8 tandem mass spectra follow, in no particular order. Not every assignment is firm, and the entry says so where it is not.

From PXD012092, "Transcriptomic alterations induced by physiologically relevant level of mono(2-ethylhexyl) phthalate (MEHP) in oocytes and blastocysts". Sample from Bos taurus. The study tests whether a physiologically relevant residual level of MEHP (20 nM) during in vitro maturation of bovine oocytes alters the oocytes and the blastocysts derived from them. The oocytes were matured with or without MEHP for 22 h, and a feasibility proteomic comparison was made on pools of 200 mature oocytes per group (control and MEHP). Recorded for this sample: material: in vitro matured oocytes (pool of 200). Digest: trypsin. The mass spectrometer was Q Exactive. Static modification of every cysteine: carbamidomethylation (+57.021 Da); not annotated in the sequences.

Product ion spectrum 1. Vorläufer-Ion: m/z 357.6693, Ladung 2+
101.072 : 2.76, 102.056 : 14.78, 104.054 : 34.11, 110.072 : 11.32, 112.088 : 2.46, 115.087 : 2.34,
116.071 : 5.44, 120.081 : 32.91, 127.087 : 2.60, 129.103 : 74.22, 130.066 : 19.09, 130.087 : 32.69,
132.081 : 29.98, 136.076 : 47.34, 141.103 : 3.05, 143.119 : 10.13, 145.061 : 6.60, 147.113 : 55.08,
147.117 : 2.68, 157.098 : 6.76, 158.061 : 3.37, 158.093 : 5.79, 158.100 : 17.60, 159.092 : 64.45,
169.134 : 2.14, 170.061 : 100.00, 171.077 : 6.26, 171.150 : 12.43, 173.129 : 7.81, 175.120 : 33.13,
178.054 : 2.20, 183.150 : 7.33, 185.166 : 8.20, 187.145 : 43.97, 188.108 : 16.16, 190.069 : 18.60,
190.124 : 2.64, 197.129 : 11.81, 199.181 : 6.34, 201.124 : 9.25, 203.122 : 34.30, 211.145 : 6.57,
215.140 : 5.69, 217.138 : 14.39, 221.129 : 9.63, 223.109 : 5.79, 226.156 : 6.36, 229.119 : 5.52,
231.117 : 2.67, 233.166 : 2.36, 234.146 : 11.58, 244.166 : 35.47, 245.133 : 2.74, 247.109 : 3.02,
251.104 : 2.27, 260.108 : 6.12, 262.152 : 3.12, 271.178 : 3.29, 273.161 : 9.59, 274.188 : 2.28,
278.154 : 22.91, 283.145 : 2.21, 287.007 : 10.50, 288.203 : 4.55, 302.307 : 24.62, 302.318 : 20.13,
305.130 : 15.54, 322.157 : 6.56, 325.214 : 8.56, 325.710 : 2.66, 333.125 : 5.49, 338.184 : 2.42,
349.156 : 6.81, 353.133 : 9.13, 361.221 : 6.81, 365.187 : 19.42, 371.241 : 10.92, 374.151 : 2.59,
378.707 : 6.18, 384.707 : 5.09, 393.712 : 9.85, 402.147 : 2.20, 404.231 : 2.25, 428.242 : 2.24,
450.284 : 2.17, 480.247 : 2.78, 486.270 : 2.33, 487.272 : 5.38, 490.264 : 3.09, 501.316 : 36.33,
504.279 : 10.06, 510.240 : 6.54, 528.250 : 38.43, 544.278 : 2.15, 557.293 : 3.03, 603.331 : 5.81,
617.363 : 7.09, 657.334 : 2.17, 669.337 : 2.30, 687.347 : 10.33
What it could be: unidentified

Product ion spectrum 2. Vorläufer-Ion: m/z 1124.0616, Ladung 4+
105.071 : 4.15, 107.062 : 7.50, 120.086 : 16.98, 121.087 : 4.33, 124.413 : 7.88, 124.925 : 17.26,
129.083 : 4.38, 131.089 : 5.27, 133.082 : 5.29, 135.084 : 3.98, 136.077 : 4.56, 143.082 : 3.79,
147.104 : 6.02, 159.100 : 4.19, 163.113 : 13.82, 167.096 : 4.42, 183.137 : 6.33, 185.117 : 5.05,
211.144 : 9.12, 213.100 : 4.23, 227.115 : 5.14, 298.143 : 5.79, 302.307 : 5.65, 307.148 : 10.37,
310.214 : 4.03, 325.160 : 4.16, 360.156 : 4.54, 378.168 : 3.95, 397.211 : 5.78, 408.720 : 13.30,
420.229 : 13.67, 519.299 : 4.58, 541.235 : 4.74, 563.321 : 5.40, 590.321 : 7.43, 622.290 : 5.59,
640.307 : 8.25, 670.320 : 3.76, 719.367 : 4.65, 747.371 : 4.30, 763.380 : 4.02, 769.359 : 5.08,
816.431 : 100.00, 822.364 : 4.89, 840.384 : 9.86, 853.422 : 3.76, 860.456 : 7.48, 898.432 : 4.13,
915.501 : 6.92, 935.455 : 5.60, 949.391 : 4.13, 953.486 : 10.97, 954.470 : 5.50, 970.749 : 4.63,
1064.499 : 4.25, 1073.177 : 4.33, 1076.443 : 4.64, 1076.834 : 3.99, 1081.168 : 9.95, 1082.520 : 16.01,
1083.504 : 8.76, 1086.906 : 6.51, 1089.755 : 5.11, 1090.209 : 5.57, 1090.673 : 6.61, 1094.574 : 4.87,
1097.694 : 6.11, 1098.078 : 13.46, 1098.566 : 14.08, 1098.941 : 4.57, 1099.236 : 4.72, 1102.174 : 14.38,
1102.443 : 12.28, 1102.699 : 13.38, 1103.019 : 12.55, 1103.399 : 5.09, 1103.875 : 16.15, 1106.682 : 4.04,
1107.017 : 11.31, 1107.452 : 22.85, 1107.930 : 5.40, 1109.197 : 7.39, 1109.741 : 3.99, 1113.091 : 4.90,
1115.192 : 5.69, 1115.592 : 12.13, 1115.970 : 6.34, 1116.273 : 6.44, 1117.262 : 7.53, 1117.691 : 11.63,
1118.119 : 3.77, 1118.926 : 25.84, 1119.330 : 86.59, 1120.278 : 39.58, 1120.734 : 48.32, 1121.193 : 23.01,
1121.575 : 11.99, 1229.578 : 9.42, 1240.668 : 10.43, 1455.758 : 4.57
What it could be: no peptide assigned

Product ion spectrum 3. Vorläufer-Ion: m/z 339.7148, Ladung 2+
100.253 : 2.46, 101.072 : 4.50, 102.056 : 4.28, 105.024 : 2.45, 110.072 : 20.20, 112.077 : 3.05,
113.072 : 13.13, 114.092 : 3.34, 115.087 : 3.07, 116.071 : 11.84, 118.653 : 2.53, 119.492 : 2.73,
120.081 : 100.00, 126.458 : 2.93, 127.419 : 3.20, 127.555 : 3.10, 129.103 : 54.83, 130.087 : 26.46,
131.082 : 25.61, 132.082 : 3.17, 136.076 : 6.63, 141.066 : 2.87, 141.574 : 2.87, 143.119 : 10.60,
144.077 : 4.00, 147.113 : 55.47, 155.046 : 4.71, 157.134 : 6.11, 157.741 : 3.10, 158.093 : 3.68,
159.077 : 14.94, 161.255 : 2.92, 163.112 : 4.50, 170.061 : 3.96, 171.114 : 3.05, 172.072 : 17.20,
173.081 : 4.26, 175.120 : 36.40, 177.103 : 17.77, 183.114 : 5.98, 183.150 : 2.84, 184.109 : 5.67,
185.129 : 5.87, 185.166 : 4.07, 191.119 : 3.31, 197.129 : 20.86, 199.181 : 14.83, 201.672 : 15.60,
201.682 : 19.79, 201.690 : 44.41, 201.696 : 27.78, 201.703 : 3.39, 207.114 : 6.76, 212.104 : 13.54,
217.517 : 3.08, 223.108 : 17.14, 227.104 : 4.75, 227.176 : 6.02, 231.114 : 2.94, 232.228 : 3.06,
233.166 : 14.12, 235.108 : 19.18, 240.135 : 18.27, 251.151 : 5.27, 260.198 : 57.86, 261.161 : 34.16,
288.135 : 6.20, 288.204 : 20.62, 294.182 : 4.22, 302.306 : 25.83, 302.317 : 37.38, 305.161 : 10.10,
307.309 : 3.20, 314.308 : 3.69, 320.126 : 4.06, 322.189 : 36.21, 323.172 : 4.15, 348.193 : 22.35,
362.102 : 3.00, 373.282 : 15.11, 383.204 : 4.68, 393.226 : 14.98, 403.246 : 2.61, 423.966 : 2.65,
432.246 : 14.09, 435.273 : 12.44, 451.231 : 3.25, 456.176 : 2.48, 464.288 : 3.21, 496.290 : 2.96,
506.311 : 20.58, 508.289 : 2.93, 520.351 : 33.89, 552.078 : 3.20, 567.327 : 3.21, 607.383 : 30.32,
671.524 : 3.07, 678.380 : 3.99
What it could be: unidentified

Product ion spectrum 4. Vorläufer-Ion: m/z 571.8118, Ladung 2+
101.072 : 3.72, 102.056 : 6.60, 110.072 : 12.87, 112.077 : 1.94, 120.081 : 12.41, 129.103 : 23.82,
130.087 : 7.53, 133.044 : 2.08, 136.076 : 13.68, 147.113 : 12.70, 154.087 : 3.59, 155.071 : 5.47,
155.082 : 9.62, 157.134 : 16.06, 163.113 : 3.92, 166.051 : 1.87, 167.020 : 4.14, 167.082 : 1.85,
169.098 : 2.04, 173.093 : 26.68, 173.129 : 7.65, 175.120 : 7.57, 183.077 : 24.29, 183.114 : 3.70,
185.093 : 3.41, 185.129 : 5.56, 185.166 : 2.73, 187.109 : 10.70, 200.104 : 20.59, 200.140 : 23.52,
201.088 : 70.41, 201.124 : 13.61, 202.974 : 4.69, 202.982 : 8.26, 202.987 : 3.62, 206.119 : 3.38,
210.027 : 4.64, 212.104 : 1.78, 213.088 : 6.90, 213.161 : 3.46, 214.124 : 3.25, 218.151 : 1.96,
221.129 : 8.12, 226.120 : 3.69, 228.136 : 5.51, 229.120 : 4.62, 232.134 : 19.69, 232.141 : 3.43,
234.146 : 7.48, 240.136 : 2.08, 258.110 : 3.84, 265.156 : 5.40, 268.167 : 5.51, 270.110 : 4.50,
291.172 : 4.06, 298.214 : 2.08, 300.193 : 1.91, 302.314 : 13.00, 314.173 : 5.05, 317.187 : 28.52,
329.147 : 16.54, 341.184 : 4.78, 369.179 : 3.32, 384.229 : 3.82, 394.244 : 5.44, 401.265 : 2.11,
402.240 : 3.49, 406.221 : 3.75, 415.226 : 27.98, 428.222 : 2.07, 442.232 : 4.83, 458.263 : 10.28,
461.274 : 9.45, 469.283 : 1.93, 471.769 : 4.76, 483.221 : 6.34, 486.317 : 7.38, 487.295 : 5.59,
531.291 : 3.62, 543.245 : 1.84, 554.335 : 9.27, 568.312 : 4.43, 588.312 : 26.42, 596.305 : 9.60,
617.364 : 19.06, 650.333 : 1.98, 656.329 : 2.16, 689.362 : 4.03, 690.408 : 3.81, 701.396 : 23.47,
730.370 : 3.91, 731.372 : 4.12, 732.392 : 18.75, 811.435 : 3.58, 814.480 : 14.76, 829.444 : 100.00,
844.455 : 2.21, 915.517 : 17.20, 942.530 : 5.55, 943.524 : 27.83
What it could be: {"AQELLGEAVGR": "90%"}
Bond coverage: 7 of 10; Protein match: separase (ESPL1, F1MW01); Taxon: Bos taurus
Peak assignments: 101.072 [imm Q], 102.056 [imm E], 175.120 [y1], 183.077 [b2-NH3], 200.104 [b2], 232.141 [y2], 329.147 [b3], 442.232 [b4], 531.291 [y5], 588.312 [y6], 701.396 [y7], 814.480 [y8], 943.524 [y9]
Further peaks fit a co-eluting peptide: EALPDGVNISK (2+), giving 147.113 [y1], 201.088 [b2], 234.146 [y2], 314.173 [b3], 461.274 [y4], 617.364 [y6], 732.392 [y7], 829.444 [y8], 942.530 [y9]

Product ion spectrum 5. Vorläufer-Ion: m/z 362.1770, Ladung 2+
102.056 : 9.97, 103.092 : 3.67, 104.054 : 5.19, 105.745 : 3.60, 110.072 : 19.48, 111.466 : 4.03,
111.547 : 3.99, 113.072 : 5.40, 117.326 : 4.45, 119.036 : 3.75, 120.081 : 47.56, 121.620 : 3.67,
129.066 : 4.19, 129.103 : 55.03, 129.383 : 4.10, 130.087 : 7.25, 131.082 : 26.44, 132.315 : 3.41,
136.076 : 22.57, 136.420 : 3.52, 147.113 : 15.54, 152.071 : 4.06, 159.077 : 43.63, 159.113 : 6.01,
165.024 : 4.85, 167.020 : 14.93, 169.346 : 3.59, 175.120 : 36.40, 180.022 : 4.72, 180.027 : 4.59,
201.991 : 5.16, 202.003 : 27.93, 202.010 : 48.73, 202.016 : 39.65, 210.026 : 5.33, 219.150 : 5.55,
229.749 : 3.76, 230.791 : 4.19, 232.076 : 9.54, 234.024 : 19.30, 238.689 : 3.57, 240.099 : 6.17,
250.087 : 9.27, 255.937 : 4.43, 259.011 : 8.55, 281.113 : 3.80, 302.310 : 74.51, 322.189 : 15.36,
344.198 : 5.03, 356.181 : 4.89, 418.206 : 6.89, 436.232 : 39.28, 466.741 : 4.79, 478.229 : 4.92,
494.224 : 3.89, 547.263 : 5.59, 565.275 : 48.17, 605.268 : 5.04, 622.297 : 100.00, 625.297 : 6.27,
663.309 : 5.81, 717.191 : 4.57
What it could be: no peptide assigned

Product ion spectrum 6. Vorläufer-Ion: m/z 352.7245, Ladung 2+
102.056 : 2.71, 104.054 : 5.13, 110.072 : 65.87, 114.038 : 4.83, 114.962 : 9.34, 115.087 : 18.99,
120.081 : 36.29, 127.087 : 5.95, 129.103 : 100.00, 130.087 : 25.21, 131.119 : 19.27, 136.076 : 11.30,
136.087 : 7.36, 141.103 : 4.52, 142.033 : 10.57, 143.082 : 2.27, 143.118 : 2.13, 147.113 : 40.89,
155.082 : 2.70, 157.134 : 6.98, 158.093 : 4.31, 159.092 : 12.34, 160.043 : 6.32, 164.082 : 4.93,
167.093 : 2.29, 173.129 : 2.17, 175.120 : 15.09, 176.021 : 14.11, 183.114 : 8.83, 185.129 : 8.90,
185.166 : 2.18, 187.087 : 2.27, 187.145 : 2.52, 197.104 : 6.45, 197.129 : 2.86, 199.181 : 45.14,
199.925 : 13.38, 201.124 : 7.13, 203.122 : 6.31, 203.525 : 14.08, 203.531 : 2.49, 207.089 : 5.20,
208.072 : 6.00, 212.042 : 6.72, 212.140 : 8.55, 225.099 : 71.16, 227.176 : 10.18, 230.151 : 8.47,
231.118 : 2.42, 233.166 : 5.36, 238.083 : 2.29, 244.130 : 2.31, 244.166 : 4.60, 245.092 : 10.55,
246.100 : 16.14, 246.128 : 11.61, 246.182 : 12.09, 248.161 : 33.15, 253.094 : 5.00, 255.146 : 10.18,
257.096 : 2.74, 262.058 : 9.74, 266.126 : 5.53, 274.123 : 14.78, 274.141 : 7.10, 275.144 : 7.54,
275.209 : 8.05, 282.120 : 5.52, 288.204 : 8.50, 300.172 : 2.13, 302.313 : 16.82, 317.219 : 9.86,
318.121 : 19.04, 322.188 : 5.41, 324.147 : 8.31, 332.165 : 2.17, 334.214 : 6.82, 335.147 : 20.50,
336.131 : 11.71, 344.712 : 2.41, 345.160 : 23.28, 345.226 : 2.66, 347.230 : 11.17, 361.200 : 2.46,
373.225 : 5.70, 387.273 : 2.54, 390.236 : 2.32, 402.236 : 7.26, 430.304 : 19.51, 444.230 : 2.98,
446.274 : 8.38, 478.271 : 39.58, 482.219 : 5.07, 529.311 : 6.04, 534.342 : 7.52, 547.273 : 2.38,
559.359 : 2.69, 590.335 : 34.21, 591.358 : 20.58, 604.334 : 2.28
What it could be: unassigned

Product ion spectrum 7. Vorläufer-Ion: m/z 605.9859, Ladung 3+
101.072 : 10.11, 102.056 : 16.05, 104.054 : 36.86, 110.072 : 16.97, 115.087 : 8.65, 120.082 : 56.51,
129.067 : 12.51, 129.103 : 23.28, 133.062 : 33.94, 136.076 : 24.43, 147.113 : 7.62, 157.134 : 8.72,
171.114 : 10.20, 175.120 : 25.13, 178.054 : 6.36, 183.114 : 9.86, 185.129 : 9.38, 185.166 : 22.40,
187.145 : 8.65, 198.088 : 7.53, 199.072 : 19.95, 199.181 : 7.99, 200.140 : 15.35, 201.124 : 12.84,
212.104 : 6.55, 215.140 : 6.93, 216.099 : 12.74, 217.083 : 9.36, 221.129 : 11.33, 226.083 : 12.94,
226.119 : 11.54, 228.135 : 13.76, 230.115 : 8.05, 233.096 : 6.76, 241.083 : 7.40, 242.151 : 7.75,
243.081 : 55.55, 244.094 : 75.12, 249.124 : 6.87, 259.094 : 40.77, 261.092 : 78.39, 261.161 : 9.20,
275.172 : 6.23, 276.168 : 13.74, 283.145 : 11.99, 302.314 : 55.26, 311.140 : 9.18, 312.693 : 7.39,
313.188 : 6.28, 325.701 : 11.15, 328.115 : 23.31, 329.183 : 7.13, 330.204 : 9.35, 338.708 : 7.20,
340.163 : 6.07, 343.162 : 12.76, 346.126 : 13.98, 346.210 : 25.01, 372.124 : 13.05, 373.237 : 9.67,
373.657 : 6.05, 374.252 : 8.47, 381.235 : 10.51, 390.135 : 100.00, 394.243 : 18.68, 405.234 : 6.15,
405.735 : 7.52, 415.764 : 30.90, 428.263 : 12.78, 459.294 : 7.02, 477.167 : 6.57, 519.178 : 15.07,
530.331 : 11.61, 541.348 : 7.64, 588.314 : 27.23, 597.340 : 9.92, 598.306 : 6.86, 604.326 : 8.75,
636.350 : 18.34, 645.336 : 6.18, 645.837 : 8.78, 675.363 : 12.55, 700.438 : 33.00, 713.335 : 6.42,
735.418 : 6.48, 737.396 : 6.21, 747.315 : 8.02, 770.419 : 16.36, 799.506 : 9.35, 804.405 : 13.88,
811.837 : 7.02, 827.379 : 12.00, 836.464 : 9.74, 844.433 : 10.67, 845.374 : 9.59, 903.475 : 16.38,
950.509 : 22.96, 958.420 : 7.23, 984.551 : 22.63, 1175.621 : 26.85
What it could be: no confident match

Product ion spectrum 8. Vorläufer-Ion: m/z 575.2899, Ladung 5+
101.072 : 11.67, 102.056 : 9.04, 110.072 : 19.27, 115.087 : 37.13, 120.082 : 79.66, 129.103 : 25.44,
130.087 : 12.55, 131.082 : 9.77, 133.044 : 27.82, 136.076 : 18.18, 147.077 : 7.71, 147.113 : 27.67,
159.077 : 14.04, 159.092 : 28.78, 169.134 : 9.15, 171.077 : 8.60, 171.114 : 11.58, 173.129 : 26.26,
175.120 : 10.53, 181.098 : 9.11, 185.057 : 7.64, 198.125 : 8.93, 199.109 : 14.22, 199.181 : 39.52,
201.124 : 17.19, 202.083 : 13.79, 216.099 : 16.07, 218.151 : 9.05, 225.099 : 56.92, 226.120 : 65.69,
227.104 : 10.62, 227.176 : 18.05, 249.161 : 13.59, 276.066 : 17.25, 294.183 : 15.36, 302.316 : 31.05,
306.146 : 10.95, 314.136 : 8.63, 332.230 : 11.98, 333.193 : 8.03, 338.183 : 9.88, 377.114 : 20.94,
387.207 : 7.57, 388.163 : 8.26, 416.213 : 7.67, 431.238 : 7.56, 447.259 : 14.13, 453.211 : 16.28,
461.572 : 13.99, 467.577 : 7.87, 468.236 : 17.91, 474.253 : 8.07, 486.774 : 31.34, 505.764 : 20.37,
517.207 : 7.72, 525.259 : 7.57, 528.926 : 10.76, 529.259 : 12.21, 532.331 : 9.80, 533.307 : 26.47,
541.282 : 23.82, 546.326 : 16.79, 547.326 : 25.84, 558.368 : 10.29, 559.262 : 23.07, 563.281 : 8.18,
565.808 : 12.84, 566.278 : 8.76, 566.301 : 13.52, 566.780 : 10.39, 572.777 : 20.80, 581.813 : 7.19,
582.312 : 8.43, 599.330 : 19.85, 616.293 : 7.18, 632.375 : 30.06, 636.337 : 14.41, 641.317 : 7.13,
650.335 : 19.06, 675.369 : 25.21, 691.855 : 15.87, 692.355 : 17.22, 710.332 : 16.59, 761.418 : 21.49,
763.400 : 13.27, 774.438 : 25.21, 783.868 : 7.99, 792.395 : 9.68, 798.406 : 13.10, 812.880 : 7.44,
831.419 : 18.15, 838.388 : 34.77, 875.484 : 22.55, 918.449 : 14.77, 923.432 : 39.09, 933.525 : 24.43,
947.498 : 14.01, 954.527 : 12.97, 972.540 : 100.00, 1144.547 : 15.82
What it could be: none found